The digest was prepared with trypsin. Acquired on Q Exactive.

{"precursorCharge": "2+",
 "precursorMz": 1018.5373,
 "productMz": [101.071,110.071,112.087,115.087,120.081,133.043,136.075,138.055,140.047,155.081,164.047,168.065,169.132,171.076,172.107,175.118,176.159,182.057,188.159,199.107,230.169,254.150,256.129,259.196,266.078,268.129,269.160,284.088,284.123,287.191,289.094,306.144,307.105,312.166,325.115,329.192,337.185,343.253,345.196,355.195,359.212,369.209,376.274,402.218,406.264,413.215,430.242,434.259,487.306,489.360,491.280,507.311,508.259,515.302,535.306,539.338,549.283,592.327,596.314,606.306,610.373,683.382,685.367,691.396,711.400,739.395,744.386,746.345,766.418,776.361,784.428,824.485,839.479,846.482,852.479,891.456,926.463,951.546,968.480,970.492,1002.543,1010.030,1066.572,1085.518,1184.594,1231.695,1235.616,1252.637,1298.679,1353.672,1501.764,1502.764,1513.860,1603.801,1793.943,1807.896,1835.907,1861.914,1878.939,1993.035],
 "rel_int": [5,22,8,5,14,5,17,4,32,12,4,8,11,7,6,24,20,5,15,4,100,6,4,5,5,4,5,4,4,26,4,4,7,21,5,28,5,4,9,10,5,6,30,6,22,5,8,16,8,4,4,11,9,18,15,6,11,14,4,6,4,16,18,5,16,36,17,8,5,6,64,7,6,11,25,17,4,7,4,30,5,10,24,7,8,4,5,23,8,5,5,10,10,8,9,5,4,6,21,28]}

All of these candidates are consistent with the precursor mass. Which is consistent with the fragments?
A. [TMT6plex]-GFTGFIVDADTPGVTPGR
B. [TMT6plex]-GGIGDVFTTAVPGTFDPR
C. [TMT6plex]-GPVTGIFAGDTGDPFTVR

It's A: [TMT6plex]-GFTGFIVDADTPGVTPGR.

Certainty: secure, 99%
Fragment annotation: y1 (175.118), y3 (329.192), y4 (430.242), y7 (683.382), y8 (784.428), y10 (970.492), y11 (1085.518), y12 (1184.594), y15 (1501.764), b1 (287.191), b2 (434.259), b3 (535.306), b4 (592.327), b5 (739.395), b6 (852.479), b7 (951.546), b8 (1066.572), b10 (1252.637), b11 (1353.672), y3-NH3 (312.166), y4-NH3 (413.215), y8-H2O (766.418), a1 (259.196), a2 (406.264), a3 (507.311), a5 (711.400), a6 (824.485), int(PGV) (254.150), int(TPG) (256.129), int(FTG) (306.144), int(TPGV) (355.195), imm. R-NH3 (112.087), imm. F (120.081), intact tag (230.169)